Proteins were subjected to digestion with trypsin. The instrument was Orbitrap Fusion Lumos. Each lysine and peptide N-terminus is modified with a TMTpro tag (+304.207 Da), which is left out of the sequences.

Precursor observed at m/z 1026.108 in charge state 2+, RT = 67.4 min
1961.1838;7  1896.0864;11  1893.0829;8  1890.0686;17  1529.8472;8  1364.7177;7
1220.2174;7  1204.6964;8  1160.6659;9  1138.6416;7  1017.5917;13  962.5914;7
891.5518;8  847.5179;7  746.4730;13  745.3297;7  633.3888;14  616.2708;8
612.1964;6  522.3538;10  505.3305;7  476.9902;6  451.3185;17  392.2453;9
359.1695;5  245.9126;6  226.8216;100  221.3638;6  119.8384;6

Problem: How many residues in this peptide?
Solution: It has 15 residues.

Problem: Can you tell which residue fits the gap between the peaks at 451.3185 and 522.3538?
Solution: The step is 71.0353; alanine (A) has residue mass 71.0371 and matches it.

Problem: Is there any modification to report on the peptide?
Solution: None to report.

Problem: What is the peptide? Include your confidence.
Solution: SLGALTGGQALQQAK (confident)

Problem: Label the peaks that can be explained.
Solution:
- b1, 392.2453
- y1, 451.3185
- b2, 505.3305
- y2, 522.3538
- b4, 633.3888
- b5, 746.4730
- b6, 847.5179
- y5, 891.5518
- y6, 962.5914
- precursor-NH3^2+, 1017.5917
- b10, 1160.6659
- y9, 1204.6964
- b13, 1529.8472

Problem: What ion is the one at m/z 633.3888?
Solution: The signal at m/z 633.3888 is annotated b4: the first 4 residues (SLGA), charge 1+.